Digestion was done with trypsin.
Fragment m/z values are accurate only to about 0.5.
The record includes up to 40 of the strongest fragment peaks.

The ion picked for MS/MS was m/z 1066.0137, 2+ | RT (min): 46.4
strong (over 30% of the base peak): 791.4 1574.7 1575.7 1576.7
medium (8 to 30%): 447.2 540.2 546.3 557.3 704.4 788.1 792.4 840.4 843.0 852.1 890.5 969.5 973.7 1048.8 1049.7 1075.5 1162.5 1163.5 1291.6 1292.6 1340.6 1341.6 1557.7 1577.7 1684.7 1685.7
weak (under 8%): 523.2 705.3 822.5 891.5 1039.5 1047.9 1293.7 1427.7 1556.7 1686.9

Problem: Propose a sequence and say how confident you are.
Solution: GQGWQPSVESGQVSGTVGQSR [99%]

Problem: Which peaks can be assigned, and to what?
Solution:
y4	447.2
b5-NH3	540.2
y5	546.3
b5	557.3
y7	704.4
y7 M+1	705.3
y16++	788.1
y8	791.4
y8 M+1	792.4
b8-H2O	822.5
b8	840.4
y17-H2O++	843.0
y17++	852.1
y9	890.5
y9 M+1	891.5
b9	969.5
y19++	973.7
b10-NH3	1039.5
y11	1075.5
y12	1162.5
y12 M+1	1163.5
y13	1291.6
y13 M+1	1292.6
b13	1340.6
b13 M+1	1341.6
b14	1427.7
y16-H2O	1556.7
y16-NH3 or a16	1557.7
y16	1574.7
y16 M+1	1575.7
b17	1684.7
b17 M+1	1685.7